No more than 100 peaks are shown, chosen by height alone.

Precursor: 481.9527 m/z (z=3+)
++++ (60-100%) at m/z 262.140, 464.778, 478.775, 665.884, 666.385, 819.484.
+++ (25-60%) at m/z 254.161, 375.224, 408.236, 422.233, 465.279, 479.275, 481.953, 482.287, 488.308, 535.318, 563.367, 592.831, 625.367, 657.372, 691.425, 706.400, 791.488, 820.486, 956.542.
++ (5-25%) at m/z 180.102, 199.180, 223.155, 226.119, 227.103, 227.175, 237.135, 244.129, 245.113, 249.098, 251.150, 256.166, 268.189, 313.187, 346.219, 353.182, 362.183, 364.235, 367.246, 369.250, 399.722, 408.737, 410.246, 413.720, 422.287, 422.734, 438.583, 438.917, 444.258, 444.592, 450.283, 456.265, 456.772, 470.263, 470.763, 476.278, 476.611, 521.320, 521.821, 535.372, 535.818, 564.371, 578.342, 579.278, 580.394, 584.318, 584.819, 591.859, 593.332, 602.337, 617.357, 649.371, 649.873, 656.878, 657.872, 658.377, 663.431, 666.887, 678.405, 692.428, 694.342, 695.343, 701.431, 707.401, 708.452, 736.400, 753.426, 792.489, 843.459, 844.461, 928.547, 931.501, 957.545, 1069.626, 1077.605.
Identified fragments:
y2: 262.140
y3: 375.224
y4: 488.308
y5: 625.367
y5^2+: 313.187
y6: 753.426
y9: 1077.605
y10^2+: 617.357
y11^2+: 665.884
y11^3+: 444.258
b3: 367.246
b5: 563.367
b6: 691.425
b6^2+: 346.219
b7: 819.484
b7^2+: 410.246
b8: 956.542
b8^2+: 478.775
b9: 1069.626
b9^2+: 535.318
b10^2+: 591.859
b11^2+: 649.371
y2-H2O: 244.129
y2-NH3: 245.113
y6-NH3: 736.400
y11-H2O^2+: 656.878
y11-NH3^2+: 657.372
b8-NH3^2+: 470.263
a5: 535.372
a6: 663.431
a7: 791.488
a8: 928.547
p-NH3^3+: 476.278
p^3+: 481.953
LI-CO internal: 199.180
HL-CO internal: 223.155
LI internal: 227.175
HL internal: 251.150
PR internal: 254.161
HLI internal: 364.235
PRPV internal: 450.283
PRPVQ internal: 578.342
PRPVQQ internal: 706.400
y11^3+ isotope: 444.592
b8-NH3^2+ isotope: 470.763
p-NH3^3+ isotope: 476.611
b8^2+ isotope: 479.275
p^3+ isotope: 482.287
b9^2+ isotope: 535.818
b5 isotope: 564.371
b11^2+ isotope: 649.873
y11-NH3^2+ isotope: 657.872
y11-NH3^2+ 2nd isotope: 658.377
y11^2+ isotope: 666.385
y11^2+ 2nd isotope: 666.887
b6 isotope: 692.428
PRPVQQ internal isotope: 707.401
a7 isotope: 792.489
b7 isotope: 820.486
b8 isotope: 957.545
Interpretation: LPRPVQQHLIDK (prob. 0.99)
Modified residues: none | Elemental formula: C65H110N20O17 | Calculated mass: 1442.8358 Da | Bonds covered: 10 of 11 | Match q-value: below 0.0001 | Protein match: Pyruvate flavodoxin/ferrodoxin oxidoreductase (nifJ, Q8KC02) | Residues: 530-541 | Organism: Chlorobaculum tepidum

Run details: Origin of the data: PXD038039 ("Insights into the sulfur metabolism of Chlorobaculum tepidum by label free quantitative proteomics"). The origin of the sample is Chlorobaculum tepidum TLS. The digesting enzyme was trypsin. Peptide fragmentation: HCD.